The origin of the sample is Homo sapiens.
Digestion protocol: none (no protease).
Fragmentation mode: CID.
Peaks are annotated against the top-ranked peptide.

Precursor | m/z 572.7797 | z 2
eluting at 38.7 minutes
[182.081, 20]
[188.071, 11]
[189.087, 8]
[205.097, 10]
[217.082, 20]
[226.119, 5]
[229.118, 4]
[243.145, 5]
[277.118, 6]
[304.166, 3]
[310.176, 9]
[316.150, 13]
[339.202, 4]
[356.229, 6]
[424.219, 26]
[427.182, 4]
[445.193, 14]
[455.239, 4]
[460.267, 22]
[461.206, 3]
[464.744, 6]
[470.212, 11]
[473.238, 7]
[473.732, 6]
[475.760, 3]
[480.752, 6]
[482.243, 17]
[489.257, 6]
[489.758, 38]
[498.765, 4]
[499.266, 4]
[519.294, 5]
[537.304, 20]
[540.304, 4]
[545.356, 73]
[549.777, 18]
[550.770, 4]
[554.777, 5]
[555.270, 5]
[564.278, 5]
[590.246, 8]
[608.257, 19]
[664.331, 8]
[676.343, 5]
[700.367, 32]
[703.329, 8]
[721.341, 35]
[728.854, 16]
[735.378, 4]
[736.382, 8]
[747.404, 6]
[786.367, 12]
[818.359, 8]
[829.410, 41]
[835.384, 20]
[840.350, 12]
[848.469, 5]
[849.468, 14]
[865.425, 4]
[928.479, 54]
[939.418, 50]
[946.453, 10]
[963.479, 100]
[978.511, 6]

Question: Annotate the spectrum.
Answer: 182.081 = y1, 189.087 = a2, 217.082 = b2, 229.118 = EV internal, 243.145 = NK internal, 310.176 = y2, 316.150 = b3, 356.229 = INK internal, 424.219 = y3, 427.182 = b4-H2O, 445.193 = b4, 464.744 = y7++, 473.238 = b8-H2O++, 473.732 = b8-NH3++, 482.243 = b8++, 519.294 = y4-H2O, 537.304 = y4, 590.246 = b5-H2O, 608.257 = b5, 700.367 = y5, 703.329 = b6-H2O, 721.341 = b6, 818.359 = b7-NH3, 829.410 = y6, 835.384 = b7, 928.479 = y7, 946.453 = b8-NH3, 963.479 = b8

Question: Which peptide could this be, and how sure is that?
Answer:
1) SEVEYINKY [99%]

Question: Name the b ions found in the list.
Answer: b2, b3, b4, b5, b6, b7 and b8.

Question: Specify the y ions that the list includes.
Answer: y1, y2, y3, y4, y5, y6 and y7.

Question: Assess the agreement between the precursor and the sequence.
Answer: m/z calculated: 572.7797. Resulting error: 0.0 ppm.

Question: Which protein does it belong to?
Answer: ATP-dependent RNA helicase TDRD9 (TDRD9, Q8NDG6), residues 79 to 87.